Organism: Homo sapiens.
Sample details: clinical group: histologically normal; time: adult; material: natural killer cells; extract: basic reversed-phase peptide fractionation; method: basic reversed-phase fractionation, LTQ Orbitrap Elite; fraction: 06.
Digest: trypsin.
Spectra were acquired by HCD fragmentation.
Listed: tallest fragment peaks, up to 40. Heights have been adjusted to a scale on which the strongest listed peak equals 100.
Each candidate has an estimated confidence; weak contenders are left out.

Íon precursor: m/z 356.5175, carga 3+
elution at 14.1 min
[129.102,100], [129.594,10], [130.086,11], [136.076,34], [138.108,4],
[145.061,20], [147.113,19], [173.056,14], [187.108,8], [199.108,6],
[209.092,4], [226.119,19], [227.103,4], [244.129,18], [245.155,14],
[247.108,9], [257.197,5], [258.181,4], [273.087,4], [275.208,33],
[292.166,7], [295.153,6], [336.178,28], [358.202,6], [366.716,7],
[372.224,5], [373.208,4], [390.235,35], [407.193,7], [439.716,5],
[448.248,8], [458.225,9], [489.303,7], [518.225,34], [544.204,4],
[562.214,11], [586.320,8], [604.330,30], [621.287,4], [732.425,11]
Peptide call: (+43.01)-EYKDVDKK
Match confidence: 0.99
Modified residues: carbamylation on the N-terminus; Chemical formula: C46H74N12O17; Calculated mass: 1066.5295 Da; Error: +1.1 ppm; Explained intensity: 78%; Bond coverage: 7 of 7; Source protein: Adenylyl cyclase-associated protein 1 (CAP1, Q01518); Protein's organism: Homo sapiens; Observed mass: 1066.531 Da; Order not fixed by the main ion series: none
Peak identities: 147.113 [y1], 275.208 [y2], 138.108 [y2++], 390.235 [y3], 489.303 [y4], 245.155 [y4++], 604.330 [y5], 732.425 [y6], 366.716 [y6++], 448.248 [y7++], 173.056 [b1], 129.102 [y1-H2O], 130.086 [y1-NH3], 257.197 [y2-H2O], 258.181 [y2-NH3], 129.594 [y2-NH3++], 372.224 [y3-H2O], 373.208 [y3-NH3], 187.108 [y3-NH3++], 586.320 [y5-H2O], 358.202 [y6-NH3++], 562.214 [b4-NH3], 145.061 [a1], 244.129 [int(KD)], 292.166 [int(YK)], 407.193 [int(YKD)], 458.225 [int(KDVD)], 136.076 [Imm-Y]